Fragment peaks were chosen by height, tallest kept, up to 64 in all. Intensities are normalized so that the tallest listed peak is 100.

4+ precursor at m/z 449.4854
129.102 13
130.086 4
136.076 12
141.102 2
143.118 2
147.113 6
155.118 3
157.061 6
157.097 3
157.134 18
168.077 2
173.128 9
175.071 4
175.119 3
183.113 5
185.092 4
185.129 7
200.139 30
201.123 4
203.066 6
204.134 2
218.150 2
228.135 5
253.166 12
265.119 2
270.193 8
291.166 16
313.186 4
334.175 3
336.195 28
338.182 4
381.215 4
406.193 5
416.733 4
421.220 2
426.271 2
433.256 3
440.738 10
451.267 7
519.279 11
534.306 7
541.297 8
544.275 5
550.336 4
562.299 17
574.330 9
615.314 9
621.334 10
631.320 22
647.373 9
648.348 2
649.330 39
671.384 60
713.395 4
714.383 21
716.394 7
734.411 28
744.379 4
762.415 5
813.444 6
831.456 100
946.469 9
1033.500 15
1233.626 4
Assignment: IRYESLSDPSKLDSGK (99%)
Molecular formula: C77H127N21O28; Monoisotopic mass: 1793.9159 Da; Precursor mass error: -1.9 ppm; Share of listed intensity explained: 58%; Cleavages seen: 13 of 15; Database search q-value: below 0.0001; Protein match: Histidine kinase/HSP90-like ATPase domain-containing protein (SMACR_04445, A0A8S8ZWW4); Location: 46-61; Observed mass: 1793.912 Da; Order not fixed by the main ion series: I1-R2, S7-D8
Ions assigned:
129.102 13 y1-H2O
130.086 4 y1-NH3
136.076 12 Imm-Y
141.102 2 none
143.118 2 none
147.113 6 y1
155.118 3 none
157.061 6 none
157.097 3 internal PS-CO
157.134 18 none
168.077 2 none
173.128 9 internal SL-CO
175.071 4 internal SD-CO
175.119 3 none
183.113 5 internal SL-H2O
185.092 4 internal PS
185.129 7 none
200.139 30 none
201.123 4 internal SL
203.066 6 internal SD
204.134 2 y2
218.150 2 none
228.135 5 none
253.166 12 b2-NH3
265.119 2 none
270.193 8 b2
291.166 16 y3
313.186 4 internal PSK
334.175 3 none
336.195 28 none
338.182 4 none
381.215 4 none
406.193 5 y4
416.733 4 none
421.220 2 none
426.271 2 internal PSKL
433.256 3 b3
440.738 10 none
451.267 7 none
519.279 11 y5
534.306 7 a4
541.297 8 internal PSKLD
544.275 5 none
550.336 4 none
562.299 17 b4
574.330 9 none
615.314 9 none
621.334 10 a5
631.320 22 b5-H2O
647.373 9 y6
648.348 2 none
649.330 39 b5
671.384 60 none
713.395 4 none
714.383 21 none
716.394 7 y7-H2O
734.411 28 y7
744.379 4 b13-NH3++
762.415 5 b6
813.444 6 y8-H2O
831.456 100 y8
946.469 9 none
1033.500 15 none
1233.626 4 y12

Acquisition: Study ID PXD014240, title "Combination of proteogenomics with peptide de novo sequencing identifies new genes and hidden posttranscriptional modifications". The sample is from Sordaria macrospora. Recorded for this sample: strain: R19027 (wild type); genotype: wild type; genome: PRJNA391581; material: mycelium; time: 7 days; medium: BMM liquid medium; method: trypsin digestion, pH 8. Protein digestion was performed with trypsin.